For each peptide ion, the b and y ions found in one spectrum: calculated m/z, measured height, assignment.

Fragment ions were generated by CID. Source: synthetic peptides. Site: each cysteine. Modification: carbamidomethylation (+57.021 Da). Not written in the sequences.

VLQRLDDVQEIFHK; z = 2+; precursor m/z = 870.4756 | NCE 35
284.172 6 y2
431.240 11 y3
450.751 2 y7^2
470.267 2 b8^2
497.319 5 b4
534.296 2 b9^2
544.324 11 y4
598.817 11 b10^2
610.404 6 b5
622.320 2 y10^2
655.359 9 b11^2
673.367 8 y5
700.370 3 y11^2
725.430 52 b6
728.893 2 b12^2
764.399 6 y12^2
797.423 47 b13^2
801.425 6 y6
820.941 2 y13^2
840.457 100 b7
900.494 48 y7
939.526 16 b8
1015.521 28 y8
1067.584 12 b9
1130.548 5 y9
1196.627 36 b10
1243.632 5 y10
1309.711 42 b11
1456.779 59 b12
1593.838 3 b13

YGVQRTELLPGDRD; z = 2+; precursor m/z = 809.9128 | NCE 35
290.146 31 y2
320.160 1 b3
405.173 2 y3
448.219 2 b4
462.194 4 y4
508.256 1 y9^2
559.247 62 y5
586.307 4 y10^2
604.320 11 b5
650.336 4 y11^2
665.344 2 b12^2
672.331 16 y6
699.870 5 y12^2
705.368 5 b6
728.381 5 y13^2
743.394 42 b13^2
785.415 44 y7
834.410 40 b7
914.458 9 y8
947.495 20 b8
1015.505 32 y9
1060.579 100 b9
1214.653 2 b11
1329.680 80 b12

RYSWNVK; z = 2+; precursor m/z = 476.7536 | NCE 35
147.113 16 y1
246.181 13 y2
297.145 12 b4^2
320.172 4 b2
354.167 6 b5^2
360.224 4 y3
403.701 3 b6^2
407.204 11 b3
546.303 2 y4
593.283 14 b4
633.336 4 y5
707.326 99 b5
796.399 9 y6
806.394 100 b6

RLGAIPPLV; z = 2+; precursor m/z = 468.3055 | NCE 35
304.698 5 b6^2
328.223 3 y3
353.224 16 b7^2
398.251 1 b4
409.766 49 b8^2
425.276 97 y4
511.335 100 b5
608.388 2 b6
818.525 18 b8

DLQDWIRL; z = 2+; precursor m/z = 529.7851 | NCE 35
229.118 14 b2
288.203 50 y2
357.177 11 b3
401.287 28 y3
415.730 63 y6^2
464.238 100 b7^2
472.204 18 b4
587.366 18 y4
658.283 18 b5
702.393 61 y5
771.367 31 b6
830.452 40 y6
927.468 18 b7

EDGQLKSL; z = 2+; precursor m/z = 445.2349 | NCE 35
132.102 12 y1
219.134 51 y2
245.077 6 b2
294.689 3 y5^2
302.098 1 b3
323.200 5 y6^2
347.229 100 y3
379.688 53 b7^2
380.714 8 y7^2
430.157 9 b4
460.313 58 y4
543.241 11 b5
588.372 3 y5
645.393 17 y6
671.336 14 b6
758.368 22 b7
760.420 7 y7

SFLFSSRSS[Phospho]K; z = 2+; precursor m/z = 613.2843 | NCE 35
235.108 68 b2
314.111 15 y2
348.192 81 b3
366.158 6 y6^2
401.143 22 y3
413.216 5 b7^2
439.692 22 y7^2
495.260 26 b4
496.234 81 y8^2
540.232 23 b9^2
557.244 34 y4
569.768 35 y9^2
582.292 32 b5
644.276 30 y5
669.324 6 b6
731.308 100 y6
825.425 58 b7
878.377 98 y7
912.457 18 b8
991.461 28 y8
1079.456 18 b9

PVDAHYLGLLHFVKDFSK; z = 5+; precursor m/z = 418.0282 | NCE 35
147.113 5 y1
191.110 1 y3^2
197.128 12 b2
208.783 5 y5^3
234.145 11 y2
241.806 3 y6^3
248.624 27 y4^2
260.629 38 b5^2
312.155 41 b3
312.671 12 y5^2
336.515 42 y8^3
342.161 19 b6^2
362.205 70 y6^2
374.210 15 y9^3
381.213 34 y3
383.193 19 b4
398.703 16 b7^2
406.221 53 b11^3
411.905 8 y10^3
427.214 44 b8^2
430.912 30 y11^3
435.740 66 y7^2
455.243 26 b12^3
468.606 42 y12^3
483.756 14 b9^2
488.266 10 b13^3
496.240 29 y4
504.269 63 y8^2
520.251 37 b5
522.961 19 y13^3
530.965 12 b14^3
540.298 7 b10^2
560.811 37 y9^2
568.647 16 y14^3
569.307 11 b15^3
592.326 22 y15^3
608.827 15 b11^2
617.353 11 y10^2
618.330 1 b16^3
624.335 19 y5
630.668 74 y16^3
645.864 100 y11^2
647.340 27 b17^3
682.362 7 b12^2
683.315 8 b6
702.406 14 y12^2
723.404 16 y6
731.896 4 b13^2
783.938 5 y13^2
795.943 1 b14^2
796.399 1 b7
852.467 1 y14^2
853.420 8 b8
870.472 8 y7
966.504 11 b9

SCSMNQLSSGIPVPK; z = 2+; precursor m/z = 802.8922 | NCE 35
244.166 32 y2
248.070 1 b2
335.102 4 b3
343.234 3 y3
440.287 100 y4
449.274 1 y9^2
466.142 2 b4
513.303 3 y10^2
553.371 10 y5
570.325 2 y11^2
580.185 4 b5
610.392 30 y6
635.845 5 y12^2
679.361 6 y13^2
697.424 23 y7
708.244 9 b6
759.376 14 y14^2
784.456 86 y8
821.328 12 b7
897.540 25 y9
908.360 7 b8
995.392 66 b9
1025.599 12 y10
1052.414 5 b10
1139.642 18 y11
1165.498 83 b11
1262.550 3 b12
1270.682 6 y12
1357.714 18 y13
1361.619 74 b13
1458.672 3 b14

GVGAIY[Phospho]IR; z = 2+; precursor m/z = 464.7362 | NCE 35
157.097 14 b2
175.119 1 y1
214.119 12 b3
285.156 42 b4
288.203 7 y2
322.662 7 y4^2
358.181 4 y5^2
386.691 55 y6^2
398.240 53 b5
436.225 2 y7^2
531.233 93 y3
641.269 5 b6
644.317 100 y4
715.354 12 y5
754.354 3 b7
772.375 92 y6

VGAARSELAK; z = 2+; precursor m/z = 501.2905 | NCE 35
147.113 9 y1
157.097 2 b2
218.150 15 y2
228.134 2 b3
331.234 29 y3
336.177 2 b7^2
387.727 5 y7^2
392.719 4 b8^2
423.246 13 y8^2
428.238 6 b9^2
451.756 53 y9^2
455.272 5 b5
460.277 4 y4
542.305 3 b6
547.309 7 y5
671.347 57 b7
703.410 3 y6
774.447 5 y7
784.431 49 b8
845.484 5 y8
855.468 100 b9
902.505 7 y9

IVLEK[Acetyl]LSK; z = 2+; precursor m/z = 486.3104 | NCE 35
213.160 27 b2
234.145 4 y2
326.244 3 b3
347.229 2 y3
380.234 11 y6^2
429.768 1 y7^2
455.286 2 b4
517.334 5 y4
625.392 2 b5
646.377 13 y5
738.476 7 b6
759.461 100 y6
825.508 3 b7
858.529 4 y7

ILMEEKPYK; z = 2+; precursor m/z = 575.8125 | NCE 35
227.175 19 b2
310.176 4 y2
332.687 1 y5^2
358.216 6 b3
372.702 3 b6^2
397.208 5 y6^2
407.229 21 y3
421.228 2 b7^2
462.728 100 y7^2
487.258 10 b4
502.760 6 b8^2
519.270 34 y8^2
535.324 18 y4
616.301 12 b5
664.366 18 y5
744.396 13 b6
793.409 24 y6
841.449 1 b7
924.450 81 y7
1004.512 12 b8
1037.534 4 y8

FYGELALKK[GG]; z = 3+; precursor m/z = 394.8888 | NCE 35
251.671 1 y3^2
261.156 7 y1
287.190 2 y4^2
311.139 37 b2
343.732 12 y5^2
368.160 1 b3
389.251 7 y2
408.253 15 y6^2
436.764 100 y7^2
461.755 1 b8^2
497.203 2 b4
502.335 22 y3
518.295 22 y8^2
573.372 19 y4
610.287 5 b5
681.324 2 b6
686.456 13 y5